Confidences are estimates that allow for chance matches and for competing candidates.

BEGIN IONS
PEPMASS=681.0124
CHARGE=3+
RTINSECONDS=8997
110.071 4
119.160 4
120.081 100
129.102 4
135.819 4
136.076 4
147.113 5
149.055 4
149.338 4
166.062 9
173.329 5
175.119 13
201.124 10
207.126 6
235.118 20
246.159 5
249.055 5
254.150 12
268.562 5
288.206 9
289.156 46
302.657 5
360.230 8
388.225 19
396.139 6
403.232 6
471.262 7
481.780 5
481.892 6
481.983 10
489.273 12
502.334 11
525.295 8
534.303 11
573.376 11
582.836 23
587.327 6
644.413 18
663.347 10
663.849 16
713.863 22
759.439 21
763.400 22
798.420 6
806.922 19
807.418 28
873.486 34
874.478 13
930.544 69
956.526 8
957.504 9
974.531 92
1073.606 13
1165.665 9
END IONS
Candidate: (-17.03)-QGIFSVTC(+58.01)PHPDIFLVAR
Probability: 99%
PTMs: cyclisation to pyroglutamate on the N-terminus and carboxymethylation on C8; Formula: C94H141N23O26S; Theoretical neutral mass: 2040.0139 Da; Precursor error: +0.7 ppm; Cleavages seen: 9 of 17; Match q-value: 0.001; From protein: Dedicator of cytokinesis protein 9 (DOCK9, Q9BZ29); Residues: 461-478; Observed mass: 2040.015 Da
Assigned peaks: Imm-H 110.07 | Imm-F 120.08 | y1 175.12 | y2 246.16 | a3 254.15 | internal FLV 360.23 | internal C(+58.01)PH 396.14 | internal DIFL 489.27 | y9-H2O++ 525.30 | y9++ 534.30 | y10++ 582.84 | y11++ 663.35 | y11++ isotope 663.85 | y12++ 713.86 | y13++ 763.40 | y14++ 806.92 | y14++ isotope 807.42 | y8 930.54

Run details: The analysed material came from Homo sapiens. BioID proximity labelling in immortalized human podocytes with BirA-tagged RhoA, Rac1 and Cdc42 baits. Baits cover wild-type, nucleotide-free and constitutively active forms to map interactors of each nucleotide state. Recorded for this sample: material: immortalized podocytes, streptavidin pulldown; treatment: BioID bait Rac1; genotype: nucleotide-free mutant. Protease for the digest: trypsin. Source instrument: Orbitrap Fusion.